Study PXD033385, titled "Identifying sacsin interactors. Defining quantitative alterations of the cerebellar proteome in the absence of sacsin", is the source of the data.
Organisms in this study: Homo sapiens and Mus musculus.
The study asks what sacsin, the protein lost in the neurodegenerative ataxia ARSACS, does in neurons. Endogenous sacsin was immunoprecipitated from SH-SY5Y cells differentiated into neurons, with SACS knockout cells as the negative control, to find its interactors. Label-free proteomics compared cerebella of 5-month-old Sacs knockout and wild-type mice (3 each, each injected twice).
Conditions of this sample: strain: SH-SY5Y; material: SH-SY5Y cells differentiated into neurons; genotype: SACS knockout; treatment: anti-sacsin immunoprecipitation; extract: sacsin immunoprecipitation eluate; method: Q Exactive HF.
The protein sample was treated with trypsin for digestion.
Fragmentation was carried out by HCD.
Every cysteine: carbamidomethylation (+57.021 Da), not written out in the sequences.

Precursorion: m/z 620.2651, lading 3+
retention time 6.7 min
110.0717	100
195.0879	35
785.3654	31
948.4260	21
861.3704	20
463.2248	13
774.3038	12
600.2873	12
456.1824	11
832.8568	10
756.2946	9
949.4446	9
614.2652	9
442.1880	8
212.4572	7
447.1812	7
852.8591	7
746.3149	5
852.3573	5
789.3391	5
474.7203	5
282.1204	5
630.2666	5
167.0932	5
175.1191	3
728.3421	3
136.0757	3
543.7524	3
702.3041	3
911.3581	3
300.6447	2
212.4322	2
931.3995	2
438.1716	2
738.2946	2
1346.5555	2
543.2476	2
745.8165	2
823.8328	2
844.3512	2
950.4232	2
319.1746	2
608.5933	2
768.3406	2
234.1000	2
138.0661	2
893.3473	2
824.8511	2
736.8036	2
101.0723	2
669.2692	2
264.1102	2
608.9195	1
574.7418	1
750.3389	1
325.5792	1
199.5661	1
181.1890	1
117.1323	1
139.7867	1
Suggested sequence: HGSSSGSSSHYGQHGSGSR (very strong, 99%)
Modifications: none
Molecular formula: C72H107N29O30
Precursor error: -0.2 ppm
Intensity explained: 87%
Organism: Homo sapiens
Neutral mass: 1857.773 Da
Order taken from the database: G6-S9, G15-S16, G17-S18
Peak identities:
ion	m/z
imm(Q)	101.0723
imm(H)	110.0717
imm(Y)	136.0757
a2	167.0932
y1	175.1191
b2	195.0879
b3-H2O	264.1102
b3	282.1204
y6 2+	300.6447
y3	319.1746
b5-H2O	438.1716
b10-H2O 2+	447.1812
b5	456.1824
y5	463.2248
y9 2+	474.7203
y10 2+	543.2476
y10 2+ iso1	543.7524
y6	600.2873
p-H2O 3+	614.2652
b13 2+	630.2666
b8-H2O	669.2692
y14 2+	702.3041
y7	728.3421
y15-H2O 2+	736.8036
y15 2+	745.8165
b9-H2O	756.2946
y8-NH3	768.3406
b9	774.3038
y8	785.3654
y16 2+	789.3391
y17-H2O 2+	823.8328
y17 2+	832.8568
y18-H2O 2+	852.3573
y18-NH3 2+	852.8591
y18 2+	861.3704
b10-H2O	893.3473
b10	911.3581
y9-NH3	931.3995
y9	948.4260